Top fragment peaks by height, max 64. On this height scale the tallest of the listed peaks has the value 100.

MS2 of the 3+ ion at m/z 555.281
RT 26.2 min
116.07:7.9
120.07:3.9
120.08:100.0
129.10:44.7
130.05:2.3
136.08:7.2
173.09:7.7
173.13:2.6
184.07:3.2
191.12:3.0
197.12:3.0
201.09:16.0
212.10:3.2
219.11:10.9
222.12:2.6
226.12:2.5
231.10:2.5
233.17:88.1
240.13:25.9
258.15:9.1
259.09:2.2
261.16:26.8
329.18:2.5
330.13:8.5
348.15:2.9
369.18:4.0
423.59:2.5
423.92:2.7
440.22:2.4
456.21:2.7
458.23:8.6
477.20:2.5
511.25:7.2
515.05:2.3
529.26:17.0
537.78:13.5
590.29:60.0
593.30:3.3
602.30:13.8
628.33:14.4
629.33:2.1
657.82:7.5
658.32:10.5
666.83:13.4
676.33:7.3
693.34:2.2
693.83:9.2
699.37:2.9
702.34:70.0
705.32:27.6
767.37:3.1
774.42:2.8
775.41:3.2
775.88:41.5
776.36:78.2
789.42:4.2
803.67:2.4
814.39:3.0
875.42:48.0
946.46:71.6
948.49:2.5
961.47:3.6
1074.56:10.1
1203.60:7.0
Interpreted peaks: y6 = 705.32 | y7 = 776.36 | y8 = 875.42 | y9 = 946.46 | y11 = 1203.60 | y11^2 = 602.30 | y12^2 = 666.83 | y13^2 = 702.34 | y14^2 = 775.88 | b2 = 261.16 | b5 = 590.29 | b7 = 789.42 | b10 = 1074.56 | b10^2 = 537.78 | y2-NH3 = 201.09 | y11-H2O^2 = 593.30 | y12-H2O^2 = 657.82 | y12-NH3^2 = 658.32 | y13-H2O^2 = 693.34 | y13-NH3^2 = 693.83 | y14-NH3^2 = 767.37 | b10-NH3^2 = 529.26 | a2 = 233.17 | FA-CO internal = 191.12 | FA internal = 219.11 | EE-CO internal = 231.10 | EK-H2O internal = 240.13 | EK internal = 258.15 | EE internal = 259.09 | EKA internal = 329.18 | AEE internal = 330.13 | FAE internal = 348.15 | AEEK internal = 458.23 | FAEE internal = 477.20 | immonium F = 120.08
Best hit: LFAEEKAVADTRDQA
Conf.: 0.99
Lower-ranked matches: none
PTMs: none | Chemical formula: C71H114N20O26 | Calculated mass: 1662.8213 Da | Protein: Polymeric immunoglobulin receptor (PIGR, P01833) | Species: Homo sapiens | Precursor neutral mass: 1662.821 Da | Residues whose order the peaks leave open: T11-A15

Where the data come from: The sample was prepared from Homo sapiens. Sample details: material: breast milk. The fragments were produced by HCD.